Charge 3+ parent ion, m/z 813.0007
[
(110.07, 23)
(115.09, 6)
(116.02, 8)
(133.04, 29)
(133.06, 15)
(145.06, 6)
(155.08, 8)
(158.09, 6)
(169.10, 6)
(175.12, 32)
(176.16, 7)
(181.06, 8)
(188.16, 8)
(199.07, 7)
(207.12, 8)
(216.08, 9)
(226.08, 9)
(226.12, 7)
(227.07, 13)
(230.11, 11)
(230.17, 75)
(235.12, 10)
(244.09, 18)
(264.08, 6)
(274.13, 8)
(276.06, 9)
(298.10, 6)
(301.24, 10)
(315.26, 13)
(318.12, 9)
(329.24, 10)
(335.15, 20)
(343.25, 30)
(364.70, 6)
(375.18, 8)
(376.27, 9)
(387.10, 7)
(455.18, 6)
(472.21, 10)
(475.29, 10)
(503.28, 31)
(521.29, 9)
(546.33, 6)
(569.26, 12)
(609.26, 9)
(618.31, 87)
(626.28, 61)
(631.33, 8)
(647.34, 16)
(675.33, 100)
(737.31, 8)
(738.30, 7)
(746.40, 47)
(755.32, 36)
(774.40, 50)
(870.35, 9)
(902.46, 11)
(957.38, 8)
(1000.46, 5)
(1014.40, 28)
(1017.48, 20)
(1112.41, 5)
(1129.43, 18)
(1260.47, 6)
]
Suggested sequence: (tmt)-LC(cam)N(deam)GVQDC(cam)MDGSDEGPHC(cam)R
Assignment confidence: very high
Runners-up: none in contention
Mods: a TMT 6/10/11-plex tag on the N-terminus, carbamidomethylation on C2, deamidation on N3, carbamidomethylation on C8 and carbamidomethylation on C18
Formula: C91[13C]4H150N29[15N]O37S4
Intensity explained: 82%
Bond coverage: 18 of 18
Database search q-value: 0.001
Taxon: Homo sapiens
Neutral mass: 2435.980 Da
Stretches of unproven order: none
Fragment assignments: 110.07 -> imm(H), 133.04 -> imm(C(cam)), 145.06 -> internal-GS, 155.08 -> internal-GP, 158.09 -> y1-NH3, 175.12 -> y1, 207.12 -> internal-PH-CO, 230.17 -> whole tag, 235.12 -> internal-PH, 244.09 -> internal-QD, 276.06 -> internal-C(cam)N(deam), 298.10 -> internal-HC(cam), 315.26 -> a1, 318.12 -> y2-NH3, 335.15 -> y2, 343.25 -> b1, 455.18 -> y3-NH3, 472.21 -> y3, 475.29 -> a2, 503.28 -> b2, 569.26 -> y4, 609.26 -> y5-NH3, 618.31 -> b3, 626.28 -> y5, 647.34 -> a4, 675.33 -> b4, 737.31 -> y6-H2O, 738.30 -> y6-NH3, 746.40 -> a5, 755.32 -> y6, 774.40 -> b5, 870.35 -> y7, 902.46 -> b6, 957.38 -> y8, 1000.46 -> b7-NH3, 1014.40 -> y9, 1017.48 -> b7, 1112.41 -> y10-NH3, 1129.43 -> y10, 1260.47 -> y11

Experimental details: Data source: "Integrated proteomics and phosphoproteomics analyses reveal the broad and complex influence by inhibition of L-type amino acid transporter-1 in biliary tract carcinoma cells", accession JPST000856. This sample is of Homo sapiens origin. Sample conditions: strain: KKU-100; material: biliary tract cancer cells; extract: whole proteome. The proteins had been digested by trypsin. What were the spectra measured on? Q Exactive.